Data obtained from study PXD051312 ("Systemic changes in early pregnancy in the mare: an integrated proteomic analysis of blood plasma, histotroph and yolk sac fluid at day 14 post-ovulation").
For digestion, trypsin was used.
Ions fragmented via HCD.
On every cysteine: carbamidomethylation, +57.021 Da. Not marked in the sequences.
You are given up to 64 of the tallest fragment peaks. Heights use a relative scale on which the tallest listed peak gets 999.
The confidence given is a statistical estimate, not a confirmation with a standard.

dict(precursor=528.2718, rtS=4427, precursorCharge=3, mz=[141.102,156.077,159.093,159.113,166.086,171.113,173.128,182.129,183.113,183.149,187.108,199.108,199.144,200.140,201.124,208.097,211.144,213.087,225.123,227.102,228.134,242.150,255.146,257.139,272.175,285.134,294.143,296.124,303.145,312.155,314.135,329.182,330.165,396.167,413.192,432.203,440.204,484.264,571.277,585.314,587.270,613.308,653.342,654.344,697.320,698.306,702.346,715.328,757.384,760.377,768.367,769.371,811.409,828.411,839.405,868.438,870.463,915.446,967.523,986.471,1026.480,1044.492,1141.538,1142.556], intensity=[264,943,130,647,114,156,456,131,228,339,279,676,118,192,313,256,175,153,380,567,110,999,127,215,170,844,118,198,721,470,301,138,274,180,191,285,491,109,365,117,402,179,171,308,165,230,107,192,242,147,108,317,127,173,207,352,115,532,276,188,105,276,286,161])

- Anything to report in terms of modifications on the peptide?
  No, none.

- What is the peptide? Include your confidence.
  - IQVTPESLQFHFH	firm, 99%

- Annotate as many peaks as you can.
  156.08 = y1+, 225.12 = b2-NH3+, 242.15 = b2+, 285.13 = y2-H2O+, 294.14 = y4++, 296.12 = internal PES-H2O, 303.15 = y2+, 312.16 = internal ESL-H2O, 314.14 = internal PES, 329.18 = internal QVT, 330.17 = internal ESL, 413.19 = internal QFH, 432.20 = internal FHF, 440.20 = y3+, 571.28 = y9++, 587.27 = y4+, 698.31 = y5-NH3+, 702.35 = internal PESLQF, 715.33 = y5+, 828.41 = y6+, 915.45 = y7+, 1026.48 = y8-H2O+, 1044.49 = y8+, 1141.54 = y9+